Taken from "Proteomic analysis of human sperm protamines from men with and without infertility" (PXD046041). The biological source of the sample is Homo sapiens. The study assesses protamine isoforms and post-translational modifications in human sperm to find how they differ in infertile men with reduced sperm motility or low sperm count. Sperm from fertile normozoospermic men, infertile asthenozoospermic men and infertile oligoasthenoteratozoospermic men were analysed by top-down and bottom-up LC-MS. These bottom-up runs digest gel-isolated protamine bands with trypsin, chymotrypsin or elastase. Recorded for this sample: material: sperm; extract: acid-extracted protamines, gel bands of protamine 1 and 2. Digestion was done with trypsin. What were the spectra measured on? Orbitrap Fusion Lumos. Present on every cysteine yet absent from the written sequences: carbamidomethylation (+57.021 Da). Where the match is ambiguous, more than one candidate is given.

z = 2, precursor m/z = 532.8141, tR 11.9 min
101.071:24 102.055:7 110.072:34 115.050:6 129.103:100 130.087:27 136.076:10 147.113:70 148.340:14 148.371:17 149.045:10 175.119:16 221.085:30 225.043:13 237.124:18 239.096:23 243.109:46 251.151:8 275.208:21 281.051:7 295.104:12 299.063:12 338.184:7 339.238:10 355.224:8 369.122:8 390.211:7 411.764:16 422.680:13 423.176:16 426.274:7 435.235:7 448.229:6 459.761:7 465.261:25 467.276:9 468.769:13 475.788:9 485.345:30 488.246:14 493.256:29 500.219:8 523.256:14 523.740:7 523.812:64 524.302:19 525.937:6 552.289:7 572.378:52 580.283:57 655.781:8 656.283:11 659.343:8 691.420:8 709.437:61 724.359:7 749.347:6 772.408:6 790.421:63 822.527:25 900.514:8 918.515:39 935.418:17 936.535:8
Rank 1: GGQLHSPLKK
Confidence: high
Other possibilities: -
PTMs: none | Formula: C47H81N15O13 | Intensity explained: 69% | Cleavages seen: 7 of 9 | Measured neutral mass: 1063.614 Da | Residues whose order the peaks leave open: P7-L8
Fragment ions: 101.071 imm Q, 110.072 imm H, 115.050 b2, 129.103 y1-H2O, 130.087 y1-NH3, 147.113 y1, 243.109 b3, 251.151 internal LH, 275.208 y2, 338.184 b4-H2O, 339.238 internal PLK, 355.224 y6++, 411.764 y7++, 426.274 internal SPLK, 435.235 internal LHSP, 459.761 b9++, 467.276 y8-NH3++, 485.345 y4, 493.256 b5, 523.812 prec-H2O++, 524.302 prec-NH3++, 552.289 a6, 572.378 y5, 580.283 b6, 691.420 y6-H2O, 709.437 y6, 772.408 b8-H2O, 790.421 b8, 822.527 y7, 900.514 b9-H2O, 918.515 b9